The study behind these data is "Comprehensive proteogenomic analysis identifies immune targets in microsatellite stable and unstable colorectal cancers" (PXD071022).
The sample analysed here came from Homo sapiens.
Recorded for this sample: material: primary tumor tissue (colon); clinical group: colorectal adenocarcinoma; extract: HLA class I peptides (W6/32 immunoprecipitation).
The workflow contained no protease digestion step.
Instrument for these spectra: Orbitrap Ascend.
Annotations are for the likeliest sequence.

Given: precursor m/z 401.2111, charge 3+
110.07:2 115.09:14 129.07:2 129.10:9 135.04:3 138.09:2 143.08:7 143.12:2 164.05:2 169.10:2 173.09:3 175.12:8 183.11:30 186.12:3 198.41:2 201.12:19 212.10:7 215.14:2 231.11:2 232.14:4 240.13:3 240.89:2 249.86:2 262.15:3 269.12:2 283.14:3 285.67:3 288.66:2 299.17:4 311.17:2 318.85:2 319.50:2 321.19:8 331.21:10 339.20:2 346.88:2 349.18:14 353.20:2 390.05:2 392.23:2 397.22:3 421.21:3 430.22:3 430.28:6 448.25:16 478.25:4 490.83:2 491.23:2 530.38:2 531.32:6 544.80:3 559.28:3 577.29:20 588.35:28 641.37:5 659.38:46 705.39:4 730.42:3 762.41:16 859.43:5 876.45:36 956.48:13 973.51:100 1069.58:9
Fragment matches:
175.12,y1
262.15,y2
349.18,y3
448.25,y4
577.29,y5
705.39,y6
353.20,y6 2+
762.41,y7
876.45,y8
973.51,y9
559.28,y5-H2O
859.43,y8-NH3
430.22,y8-NH3 2+
956.48,y9-NH3
478.25,y9-H2O 2+
201.12,a2
186.12,int(GK)
212.10,int(PN)
269.12,int(PNG)
311.17,int(VPN)
397.22,int(PNGK)
First choice: EVPNGKEVSSR
Probability: 99%
Other candidates: none in contention
Modifications: none | Formula: C49H84N16O19 | Mass error: +1.3 ppm | Explained intensity: 53% | Bond coverage: 9 of 10 | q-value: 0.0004 | Protein: SWI/SNF-related matrix-associated actin-dependent regulator of chromatin subfamily A containing DEAD/H box 1 (SMARCAD1, Q9H4L7) | Position in protein: 305-315 | Protein's organism: Homo sapiens | Neutral mass: 1200.611 Da
Further peaks fit a co-eluting peptide: AAAGTVVGR (2+, m/z 401.23): b2 143.08, y2 232.14, y3 331.21, y4 430.28, y5 531.32, y6 588.35, y7 659.38, y8 730.42